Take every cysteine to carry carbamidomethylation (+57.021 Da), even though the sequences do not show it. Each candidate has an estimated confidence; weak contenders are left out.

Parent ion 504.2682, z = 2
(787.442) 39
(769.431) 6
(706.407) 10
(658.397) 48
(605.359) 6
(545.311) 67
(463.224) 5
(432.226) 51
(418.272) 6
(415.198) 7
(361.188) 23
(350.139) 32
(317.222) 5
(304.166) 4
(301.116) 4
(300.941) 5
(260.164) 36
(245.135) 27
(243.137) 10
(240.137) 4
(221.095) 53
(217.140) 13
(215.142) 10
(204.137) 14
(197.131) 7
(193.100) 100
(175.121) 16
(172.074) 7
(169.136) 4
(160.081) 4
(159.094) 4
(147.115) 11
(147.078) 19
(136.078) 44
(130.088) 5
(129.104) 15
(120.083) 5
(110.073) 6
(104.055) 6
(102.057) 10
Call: GYEIIAGER (prob. 0.99)
Monoisotopic mass: 1006.5084 Da
Mass error: +13.4 ppm
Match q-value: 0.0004
Residues the ladder does not order: G1-Y2
Annotation: 102.057 is imm E, 136.078 is imm Y, 175.121 is y1, 193.100 is a2, 215.142 is internal EI-CO, 221.095 is b2, 243.137 is internal EI, 304.166 is y2, 350.139 is b3, 361.188 is y3, 415.198 is y4-NH3, 432.226 is y4, 463.224 is b4, 545.311 is y5, 658.397 is y6, 769.431 is y7-H2O, 787.442 is y7

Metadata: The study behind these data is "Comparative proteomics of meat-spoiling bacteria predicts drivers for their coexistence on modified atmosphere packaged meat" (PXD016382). Sample details: material: bacterial cells; medium: meat simulation medium; time: exponential growth phase. The protease here was trypsin. The measurements used Q Exactive HF-X as the mass spectrometer and HCD for fragmentation.